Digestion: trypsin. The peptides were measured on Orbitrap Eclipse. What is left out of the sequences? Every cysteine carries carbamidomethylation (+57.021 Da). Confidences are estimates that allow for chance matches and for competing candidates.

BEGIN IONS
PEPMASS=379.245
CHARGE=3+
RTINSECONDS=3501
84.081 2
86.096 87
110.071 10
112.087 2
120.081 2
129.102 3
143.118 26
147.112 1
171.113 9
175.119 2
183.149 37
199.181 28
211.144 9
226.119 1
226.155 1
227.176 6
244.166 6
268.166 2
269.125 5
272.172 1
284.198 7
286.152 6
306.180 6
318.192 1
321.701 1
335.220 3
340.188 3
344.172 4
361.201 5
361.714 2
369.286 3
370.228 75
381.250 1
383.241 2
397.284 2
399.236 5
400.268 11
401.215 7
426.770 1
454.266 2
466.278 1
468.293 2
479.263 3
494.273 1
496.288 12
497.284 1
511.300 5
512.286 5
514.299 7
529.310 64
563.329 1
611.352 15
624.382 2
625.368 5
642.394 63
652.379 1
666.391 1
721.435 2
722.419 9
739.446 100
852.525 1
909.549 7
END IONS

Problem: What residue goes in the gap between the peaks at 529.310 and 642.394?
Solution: The separation is 113.084, consistent with leucine or isoleucine (L/I) at residue mass 113.084.

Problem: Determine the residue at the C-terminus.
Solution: K (lysine).

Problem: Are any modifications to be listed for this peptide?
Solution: The answer is no.

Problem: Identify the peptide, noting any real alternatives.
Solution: ILGLPIERPK
Confidence in the match: confident, 99%
Competing matches: -

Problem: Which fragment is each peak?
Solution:
* 147.112 = y1
* 244.166 = y2
* 400.268 = y3
* 529.310 = y4
* 642.394 = y5
* 321.701 = y5++
* 739.446 = y6
* 370.228 = y6++
* 852.525 = y7
* 426.770 = y7++
* 909.549 = y8
* 227.176 = b2
* 284.198 = b3
* 397.284 = b4
* 129.102 = y1-H2O
* 226.155 = y2-H2O
* 383.241 = y3-NH3
* 511.300 = y4-H2O
* 512.286 = y4-NH3
* 624.382 = y5-H2O
* 625.368 = y5-NH3
* 721.435 = y6-H2O
* 722.419 = y6-NH3
* 361.714 = y6-NH3++
* 199.181 = a2
* 369.286 = a4
* 143.118 = LG-CO internal
* 171.113 = LG internal
* 183.149 = LP-CO internal
* 211.144 = LP internal
* 268.166 = GLP internal
* 286.152 = ER internal
* 340.188 = PIE internal
* 381.250 = LGLP internal
* 399.236 = IER internal
* 496.288 = PIER internal
* 84.081 = immonium K-NH3
* 86.096 = immonium L/I
* 112.087 = immonium R-NH3

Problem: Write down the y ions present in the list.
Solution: y1, y2, y3, y4, y5, y6, y7 and y8.

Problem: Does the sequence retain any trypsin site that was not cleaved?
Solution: No, none.